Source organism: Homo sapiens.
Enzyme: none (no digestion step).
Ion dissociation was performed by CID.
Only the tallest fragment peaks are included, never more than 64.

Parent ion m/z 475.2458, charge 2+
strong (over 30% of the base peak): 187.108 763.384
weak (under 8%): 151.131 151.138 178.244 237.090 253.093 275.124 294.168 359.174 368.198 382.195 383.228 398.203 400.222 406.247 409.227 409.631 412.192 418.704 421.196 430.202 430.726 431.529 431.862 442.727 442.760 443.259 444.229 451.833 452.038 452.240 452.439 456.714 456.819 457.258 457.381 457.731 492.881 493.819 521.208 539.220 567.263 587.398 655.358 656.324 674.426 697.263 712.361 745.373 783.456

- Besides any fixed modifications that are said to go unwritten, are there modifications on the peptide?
  No.

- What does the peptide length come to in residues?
  The peptide has 9 residues.

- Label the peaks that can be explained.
  - 187.108: y2
- 253.093: internal-HD
- 294.168: b2
- 382.195: b7²⁺
- 383.228: y4
- 430.726: b8²⁺
- 567.263: b5
- 656.324: y7
- 745.373: b7-H2O
- 763.384: b7

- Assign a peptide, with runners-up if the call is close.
  1. RHDGTPVPA (0.95)

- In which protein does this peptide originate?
  Apolipoprotein B receptor (APOBR, Q0VD83), residues 1059 to 1067.

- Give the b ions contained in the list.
  b2, b5, b7 and b8.